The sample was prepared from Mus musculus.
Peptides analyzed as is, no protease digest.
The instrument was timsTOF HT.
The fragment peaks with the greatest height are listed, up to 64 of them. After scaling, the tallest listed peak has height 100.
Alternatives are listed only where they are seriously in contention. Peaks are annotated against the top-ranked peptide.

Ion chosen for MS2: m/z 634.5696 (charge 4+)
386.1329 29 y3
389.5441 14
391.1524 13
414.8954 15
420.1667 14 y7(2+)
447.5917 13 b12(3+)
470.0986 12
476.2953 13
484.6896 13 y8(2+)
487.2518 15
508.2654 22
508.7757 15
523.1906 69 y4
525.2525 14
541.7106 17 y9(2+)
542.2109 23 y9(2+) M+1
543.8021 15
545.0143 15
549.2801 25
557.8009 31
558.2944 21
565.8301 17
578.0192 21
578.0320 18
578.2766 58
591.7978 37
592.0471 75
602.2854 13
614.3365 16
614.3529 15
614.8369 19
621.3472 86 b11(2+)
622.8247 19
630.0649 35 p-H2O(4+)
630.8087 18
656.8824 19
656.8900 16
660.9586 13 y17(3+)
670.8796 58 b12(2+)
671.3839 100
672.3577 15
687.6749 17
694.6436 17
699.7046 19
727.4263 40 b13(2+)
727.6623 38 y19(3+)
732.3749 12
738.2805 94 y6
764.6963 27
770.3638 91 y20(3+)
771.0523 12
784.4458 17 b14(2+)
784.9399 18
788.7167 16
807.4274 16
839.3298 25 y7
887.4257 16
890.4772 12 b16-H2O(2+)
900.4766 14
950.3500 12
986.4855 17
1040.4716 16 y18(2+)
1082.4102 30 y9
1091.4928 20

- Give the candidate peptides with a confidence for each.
  LIKTVETRDGQVINETSQHHDD
Confidence: 99%

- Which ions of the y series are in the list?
  y3, y4, y6, y7, y8, y9, y17, y18, y19 and y20.

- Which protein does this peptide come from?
  Vimentin (Vim, P20152), residues 443 to 464.